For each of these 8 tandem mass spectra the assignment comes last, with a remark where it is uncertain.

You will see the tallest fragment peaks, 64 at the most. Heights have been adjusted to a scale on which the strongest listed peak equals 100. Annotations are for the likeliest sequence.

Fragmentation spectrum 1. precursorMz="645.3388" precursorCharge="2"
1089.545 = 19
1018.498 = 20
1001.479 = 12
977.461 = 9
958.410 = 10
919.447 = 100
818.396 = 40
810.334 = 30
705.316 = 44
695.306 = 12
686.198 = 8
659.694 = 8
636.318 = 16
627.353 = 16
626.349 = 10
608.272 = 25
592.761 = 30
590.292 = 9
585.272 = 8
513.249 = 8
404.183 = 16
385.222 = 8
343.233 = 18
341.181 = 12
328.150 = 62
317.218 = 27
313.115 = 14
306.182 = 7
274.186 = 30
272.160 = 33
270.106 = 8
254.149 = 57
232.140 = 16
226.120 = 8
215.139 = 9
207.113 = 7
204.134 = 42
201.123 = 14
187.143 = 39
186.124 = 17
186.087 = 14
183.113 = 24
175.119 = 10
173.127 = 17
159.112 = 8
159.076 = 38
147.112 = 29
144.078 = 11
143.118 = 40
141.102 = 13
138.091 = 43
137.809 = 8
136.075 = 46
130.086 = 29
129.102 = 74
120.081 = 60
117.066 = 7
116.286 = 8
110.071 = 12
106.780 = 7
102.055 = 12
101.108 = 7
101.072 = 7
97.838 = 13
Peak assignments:
- y1, 175.119
- y2, 274.186
- y6, 590.292
- y7, 705.316
- y8, 818.396
- y9, 919.447
- y10, 1018.498
- y11, 1089.545
- b2, 201.123
- b3, 272.160
- y10-NH3, 1001.479
- b2-H2O, 183.113
- b3-H2O, 254.149
- a2, 173.127
Likeliest peptide: ISAVTLS[Formyl]GSGDVR, 80%; or ISAVTLSGS[Formyl]GDVR, 5%
The peaks do not settle the modification site.
Source protein: Putative auto-transporter adhesin, head GIN domain (SAMN05444388_115106, A0A1M5V383)
Precursor neutral mass: 1288.663 Da

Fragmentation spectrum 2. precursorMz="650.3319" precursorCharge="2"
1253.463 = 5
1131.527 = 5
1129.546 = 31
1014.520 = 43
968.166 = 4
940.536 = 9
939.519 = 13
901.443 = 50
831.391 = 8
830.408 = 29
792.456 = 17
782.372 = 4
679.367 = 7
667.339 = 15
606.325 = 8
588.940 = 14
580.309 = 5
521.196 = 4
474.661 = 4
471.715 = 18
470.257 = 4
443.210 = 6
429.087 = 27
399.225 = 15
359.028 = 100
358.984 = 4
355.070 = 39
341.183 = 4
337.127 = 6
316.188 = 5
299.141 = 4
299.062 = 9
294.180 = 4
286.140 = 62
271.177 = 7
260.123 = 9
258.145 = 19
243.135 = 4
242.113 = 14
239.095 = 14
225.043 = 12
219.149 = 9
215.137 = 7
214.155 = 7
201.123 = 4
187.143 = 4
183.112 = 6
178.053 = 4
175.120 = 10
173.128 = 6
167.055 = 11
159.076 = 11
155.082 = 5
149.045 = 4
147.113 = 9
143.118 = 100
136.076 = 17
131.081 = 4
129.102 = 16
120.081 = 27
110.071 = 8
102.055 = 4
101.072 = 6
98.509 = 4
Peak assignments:
- y1, 175.120
- y4, 580.309
- y5, 667.339
- y6, 830.408
- y7, 901.443
- y8, 1014.520
- y9, 1129.546
- b2, 286.140
- b3, 399.225
- b4, 470.257
- a1, 143.118
- a2, 258.145
- int(LE-CO), 215.137
- int(LE), 243.135
- Imm-E, 102.055
- Imm-Y, 136.076
Likeliest peptide: [Carbamidomethyl]-LDLAYSYLER, 80%; or LD[Carbamidomethyl]LAYSYLER, 5%
The peaks do not settle the modification site.
Precursor neutral mass: 1298.649 Da

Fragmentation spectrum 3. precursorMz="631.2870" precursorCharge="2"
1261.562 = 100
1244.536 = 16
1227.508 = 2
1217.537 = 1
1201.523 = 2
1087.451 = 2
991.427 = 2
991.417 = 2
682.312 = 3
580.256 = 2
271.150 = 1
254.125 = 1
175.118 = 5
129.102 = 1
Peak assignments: no assignments
Likeliest peptide: unassigned
Precursor neutral mass: 1260.559 Da

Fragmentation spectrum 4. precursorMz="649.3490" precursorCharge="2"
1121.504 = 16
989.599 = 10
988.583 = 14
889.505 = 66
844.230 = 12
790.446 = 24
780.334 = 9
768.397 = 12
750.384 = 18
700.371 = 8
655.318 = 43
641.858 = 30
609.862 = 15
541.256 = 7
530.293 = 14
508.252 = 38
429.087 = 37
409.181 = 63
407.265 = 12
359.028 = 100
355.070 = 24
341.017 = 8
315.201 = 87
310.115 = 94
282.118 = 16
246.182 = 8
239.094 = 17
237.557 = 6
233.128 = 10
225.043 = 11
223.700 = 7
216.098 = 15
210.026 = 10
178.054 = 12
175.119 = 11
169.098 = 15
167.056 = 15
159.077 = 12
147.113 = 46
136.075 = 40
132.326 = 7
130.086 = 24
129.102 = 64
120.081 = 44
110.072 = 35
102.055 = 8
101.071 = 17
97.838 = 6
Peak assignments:
- y1, 147.113
- y3, 315.201
- y5, 530.293
- y7, 790.446
- y8, 889.505
- y9, 988.583
- b3, 310.115
- b4, 409.181
- b5, 508.252
- b6, 655.318
- b7, 768.397
- y1-H2O, 129.102
- y1-NH3, 130.086
- a3, 282.118
- int(PA), 169.098
- int(SQ), 216.098
- Imm-Q, 101.071
- Imm-H, 110.072
- Imm-F, 120.081
Likeliest peptide: [Formyl]-GSHVVFISQPAK, 65%; or GS[Formyl]HVVFISQPAK, 20%
The peaks do not settle the modification site.
Precursor neutral mass: 1296.683 Da

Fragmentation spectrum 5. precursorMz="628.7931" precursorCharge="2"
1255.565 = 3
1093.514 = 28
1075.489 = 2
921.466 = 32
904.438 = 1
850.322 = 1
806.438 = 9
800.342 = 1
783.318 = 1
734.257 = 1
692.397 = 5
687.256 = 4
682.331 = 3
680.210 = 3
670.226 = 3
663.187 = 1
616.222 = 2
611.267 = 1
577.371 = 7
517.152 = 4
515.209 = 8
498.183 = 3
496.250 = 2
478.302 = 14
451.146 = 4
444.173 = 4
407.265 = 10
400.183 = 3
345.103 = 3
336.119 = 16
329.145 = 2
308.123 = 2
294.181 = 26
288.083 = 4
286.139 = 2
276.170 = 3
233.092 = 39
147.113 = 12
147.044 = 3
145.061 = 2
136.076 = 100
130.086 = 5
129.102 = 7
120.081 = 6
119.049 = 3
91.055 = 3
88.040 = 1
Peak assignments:
- y1, 147.113
- y2, 294.181
- y3, 407.265
- y4, 478.302
- y5, 577.371
- y6, 692.397
- y7, 806.438
- y8, 921.466
- y9, 1093.514
- b2, 336.119
- b3, 451.146
- b5, 680.210
- b7, 850.322
- y1-H2O, 129.102
- y1-NH3, 130.086
- y2-H2O, 276.170
- y8-NH3, 904.438
- b5-NH3, 663.187
- a2, 308.123
- int(DVA), 286.139
- int(D[Carbamidomethyl]D), 288.083
- int(NDV), 329.145
- int(DND), 345.103
- int(NDVA), 400.183
- int(DNDV), 444.173
- int(D[Carbamidomethyl]DND), 517.152
- Imm-D, 88.040
- Imm-F, 120.081
- Imm-Y, 136.076
Likeliest peptide: YD[Carbamidomethyl]DNDVAIFK, 75%
Precursor neutral mass: 1255.572 Da

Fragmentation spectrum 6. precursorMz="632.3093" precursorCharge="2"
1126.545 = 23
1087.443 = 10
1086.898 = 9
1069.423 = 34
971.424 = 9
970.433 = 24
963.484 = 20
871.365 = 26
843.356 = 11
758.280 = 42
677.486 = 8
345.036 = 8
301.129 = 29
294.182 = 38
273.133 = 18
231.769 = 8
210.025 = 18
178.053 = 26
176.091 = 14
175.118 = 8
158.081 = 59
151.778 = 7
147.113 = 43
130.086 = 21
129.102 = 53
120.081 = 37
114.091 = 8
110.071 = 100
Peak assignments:
- y1, 147.113
- y2, 294.182
- y8, 963.484
- y9, 1126.545
- b2, 301.129
- b6, 758.280
- b7, 871.365
- b8, 970.433
- y1-H2O, 129.102
- y1-NH3, 130.086
- a2, 273.133
- Imm-H, 110.071
- Imm-F, 120.081
Likeliest peptide: HYNNNDIVFK, 99%
Formula: C57H82N16O17
Calculated monoisotopic mass: 1262.6044 Da
Share of listed intensity explained: 67%
Source protein: Conserved repeat domain protein (Fjoh_3952, A5FCV7)
Precursor neutral mass: 1262.604 Da
Termini: one end was not made by the enzyme

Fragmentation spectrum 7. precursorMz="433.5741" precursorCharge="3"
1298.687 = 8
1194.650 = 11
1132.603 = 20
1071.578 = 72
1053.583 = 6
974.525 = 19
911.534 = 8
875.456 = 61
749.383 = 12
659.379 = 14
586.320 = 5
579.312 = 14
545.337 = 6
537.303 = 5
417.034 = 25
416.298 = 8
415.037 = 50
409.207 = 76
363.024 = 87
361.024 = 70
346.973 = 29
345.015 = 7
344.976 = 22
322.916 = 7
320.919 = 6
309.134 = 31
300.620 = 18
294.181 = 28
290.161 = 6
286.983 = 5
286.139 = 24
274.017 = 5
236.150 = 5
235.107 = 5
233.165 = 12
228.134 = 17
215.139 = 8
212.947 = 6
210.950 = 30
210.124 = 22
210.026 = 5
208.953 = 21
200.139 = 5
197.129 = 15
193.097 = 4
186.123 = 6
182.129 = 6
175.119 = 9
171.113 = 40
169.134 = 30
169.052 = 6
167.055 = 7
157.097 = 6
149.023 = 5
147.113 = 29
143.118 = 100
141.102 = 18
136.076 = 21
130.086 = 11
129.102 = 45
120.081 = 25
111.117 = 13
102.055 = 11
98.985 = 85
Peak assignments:
- y1, 175.119
- y3, 416.298
- y4, 545.337
- y5, 659.379
- y7, 875.456
- y8, 974.525
- y9, 1071.578
- b1, 157.097
- b2, 228.134
- b2-H2O, 210.124
- a1, 129.102
- a2, 200.139
- Imm-E, 102.055
Likeliest peptide: [Formyl]-KAPVSENELKR, 55%; or K[Formyl]APVSENELKR, 5%
The peaks do not settle the modification site.
Precursor neutral mass: 1297.700 Da

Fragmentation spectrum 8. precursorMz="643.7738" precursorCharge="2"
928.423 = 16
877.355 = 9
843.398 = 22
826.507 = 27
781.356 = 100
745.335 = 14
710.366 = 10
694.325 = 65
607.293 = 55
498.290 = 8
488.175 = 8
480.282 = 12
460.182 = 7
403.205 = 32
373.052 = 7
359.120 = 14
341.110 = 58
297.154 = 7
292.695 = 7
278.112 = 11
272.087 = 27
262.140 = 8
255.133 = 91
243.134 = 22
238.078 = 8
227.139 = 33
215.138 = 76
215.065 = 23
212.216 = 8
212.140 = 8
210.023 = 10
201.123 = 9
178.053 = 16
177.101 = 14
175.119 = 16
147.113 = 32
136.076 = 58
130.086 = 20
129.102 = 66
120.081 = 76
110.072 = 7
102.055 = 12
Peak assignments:
- y1, 175.119
- y4, 403.205
- y6, 607.293
- y7, 694.325
- y8, 781.356
- y9, 928.423
- b2, 215.065
- b3, 272.087
- b4, 359.120
- b4-H2O, 341.110
- b5-H2O, 488.175
- Imm-E, 102.055
- Imm-F, 120.081
Likeliest peptide: [Formyl]-EGGSFSSGFGNGR, 90%
Formula: C53H75N17O21
Calculated monoisotopic mass: 1285.5323 Da
Share of listed intensity explained: 44%
Source protein: TonB-dependent Receptor Plug Domain (SAMN05444388_10978, A0A1M5S0F2)
Precursor neutral mass: 1285.533 Da

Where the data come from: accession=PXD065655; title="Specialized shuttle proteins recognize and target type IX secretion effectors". The origin of the sample is Flavobacterium johnsoniae. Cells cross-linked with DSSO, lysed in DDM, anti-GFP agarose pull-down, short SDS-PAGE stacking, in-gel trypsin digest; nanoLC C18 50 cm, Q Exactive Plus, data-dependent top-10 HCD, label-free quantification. Cleaved with trypsin. Acquired on Q Exactive Plus. These are deconvoluted peaks, so an ion of higher charge, the precursor included, can appear at its 1+ m/z.